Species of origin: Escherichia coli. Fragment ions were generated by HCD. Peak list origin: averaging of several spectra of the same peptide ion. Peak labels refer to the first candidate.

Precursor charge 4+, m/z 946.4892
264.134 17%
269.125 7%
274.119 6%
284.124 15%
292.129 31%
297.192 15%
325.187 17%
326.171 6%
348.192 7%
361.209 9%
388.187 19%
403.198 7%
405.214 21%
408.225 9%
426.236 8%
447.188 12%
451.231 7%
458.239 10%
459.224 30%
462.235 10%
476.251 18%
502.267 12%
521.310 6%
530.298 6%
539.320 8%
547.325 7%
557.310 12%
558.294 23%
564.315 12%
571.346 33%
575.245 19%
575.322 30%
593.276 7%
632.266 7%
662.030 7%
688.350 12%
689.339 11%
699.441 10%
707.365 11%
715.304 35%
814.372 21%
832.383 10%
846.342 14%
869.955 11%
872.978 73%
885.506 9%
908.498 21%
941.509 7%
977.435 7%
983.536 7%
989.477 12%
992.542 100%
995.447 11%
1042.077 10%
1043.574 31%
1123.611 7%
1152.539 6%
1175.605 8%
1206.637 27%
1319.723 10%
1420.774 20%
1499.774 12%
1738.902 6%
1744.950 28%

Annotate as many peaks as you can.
{"a2": 264.134, "b2-18": 274.119, "int PGE": 284.124, "b2": 292.129, "int PGGI": 325.187, "int PID": 326.171, "int YIA": 348.192, "y3": 361.209, "b3-17": 388.187, "b3": 405.214, "int PGGIT": 426.236, "int PGEY": 447.188, "int PAAPGG": 451.231, "b4-18": 458.239, "b4-17": 459.224, "b4": 476.251, "int PGGITL": 539.320, "a5": 547.325, "b5-18": 557.310, "b5-17": 558.294, "y5": 571.346, "int PGEYQ": 575.245, "b5": 575.322, "int PGEYQG": 632.266, "y20(3+)": 662.030, "b6-18": 688.350, "b6-17": 689.339, "y6": 699.441, "y17(2+)": 872.978, "y8": 885.506, "y18(2+)": 908.498, "y20-18(2+)": 983.536, "b9": 989.477, "y20(2+)": 992.542, "y21(2+)": 1042.077, "y10": 1043.574, "y22(2+)": 1123.611, "b10": 1152.539, "y11": 1206.637, "y12": 1319.723, "y13": 1420.774, "y17": 1744.950}

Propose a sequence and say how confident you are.
QYIAVMPGEYQGTVYVPAAPGGITLYGTGEKPIDVK
Reliability: 99%

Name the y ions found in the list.
y3, y5, y6, y8, y10, y11, y12, y13, y17, y18, y20, y21 and y22.

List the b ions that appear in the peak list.
b2, b3, b4, b5, b9 and b10.